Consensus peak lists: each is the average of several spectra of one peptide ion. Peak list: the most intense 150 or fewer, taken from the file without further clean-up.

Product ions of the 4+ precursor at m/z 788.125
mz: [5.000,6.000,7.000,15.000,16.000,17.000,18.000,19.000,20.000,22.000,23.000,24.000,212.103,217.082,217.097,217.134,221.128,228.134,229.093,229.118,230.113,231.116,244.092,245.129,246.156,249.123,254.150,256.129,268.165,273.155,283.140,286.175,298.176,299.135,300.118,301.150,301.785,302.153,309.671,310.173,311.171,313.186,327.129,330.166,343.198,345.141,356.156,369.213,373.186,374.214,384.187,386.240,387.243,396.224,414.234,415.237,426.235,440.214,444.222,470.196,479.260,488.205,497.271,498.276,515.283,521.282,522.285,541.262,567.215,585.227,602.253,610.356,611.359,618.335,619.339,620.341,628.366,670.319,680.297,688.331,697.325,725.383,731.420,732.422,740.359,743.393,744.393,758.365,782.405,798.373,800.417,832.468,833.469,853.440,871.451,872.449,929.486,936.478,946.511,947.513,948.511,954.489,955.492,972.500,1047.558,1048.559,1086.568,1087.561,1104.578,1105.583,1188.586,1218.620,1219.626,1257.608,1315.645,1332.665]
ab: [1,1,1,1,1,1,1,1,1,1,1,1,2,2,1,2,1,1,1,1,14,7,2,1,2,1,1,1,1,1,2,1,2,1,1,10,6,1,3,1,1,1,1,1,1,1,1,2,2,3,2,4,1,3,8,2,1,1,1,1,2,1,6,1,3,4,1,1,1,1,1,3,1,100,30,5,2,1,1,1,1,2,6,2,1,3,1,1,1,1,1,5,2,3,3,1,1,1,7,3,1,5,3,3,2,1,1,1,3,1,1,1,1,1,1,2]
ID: TGAALTLDGATFS[Phospho]SETTLNNGTNTIPFQAR (confidence 0.25); TGAALTLDGATFSSET[Phospho]TLNNGTNTIPFQAR (confidence 0.25); TGAALTLDGATFSS[Phospho]ETTLNNGTNTIPFQAR (confidence 0.25); TGAALTLDGATFSSETT[Phospho]LNNGTNTIPFQAR (confidence 0.20)
Source protein: Type-1 fimbrial protein, A chain (fimA, P04128) | Position in protein: 130-159
Peak labels for the leading candidate:
618.335 → y5
619.339 → y5 iso1
230.113 → b3
301.150 → b4
414.234 → b5
946.511 → y8
231.116 → int. TF-H2O
731.420 → y6
497.271 → b6-H2O
832.468 → y7
620.341 → y5 iso2
954.489 → b11-H2O
521.282 → y4
386.240 → a5
309.671 → y5++
396.224 → b5-H2O
947.513 → y8 iso1
871.451 → b10
972.500 → b11
515.283 → b6
610.356 → b7-H2O
743.393 → b8
374.214 → y3
1104.578 → y10
853.440 → b10-H2O
955.492 → b11-H2O iso1
373.186 → int. PFQ
732.422 → y6 iso1
246.156 → y2
217.082 → int. SE
283.140 → b4-H2O
833.469 → y7 iso1
628.366 → b7
415.237 → b5 iso1
1332.665 → y12
217.134 → int. PF-CO
212.103 → b3-H2O
1047.558 → y9
244.092 → int. DGA
725.383 → b8-H2O
221.128 → int. TF-CO
302.153 → b4 iso1
1218.620 → y11
229.118 → int. LD
498.276 → b6-H2O iso1
245.129 → int. PF
273.155 → a4
522.285 → y4 iso1
228.134 → int. LN
1105.583 → y10 iso1
800.417 → b9
782.405 → b9-H2O
229.093 → int. NN
872.449 → b10 iso1
929.486 → y8-NH3
310.173 → y5++ iso1
1315.645 → y12-NH3
1048.559 → y9 iso1
1188.586 → b13-H3PO4
286.175 → int. ALT
268.165 → int. ALT-H2O
426.235 → int. NTIP
611.359 → b7-H2O iso1
444.222 → int. PFQA
1219.626 → y11 iso1
345.141 → int. DGAT
1086.568 → y10-H2O
330.166 → int. TLD
948.511 → y8 iso2
744.393 → b8 iso1
249.123 → int. TF
313.186 → int. GAAL
1087.561 → y10-H2O iso1
387.243 → a5 iso1

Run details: The sample comes from Escherichia coli. Ions fragmented via HCD.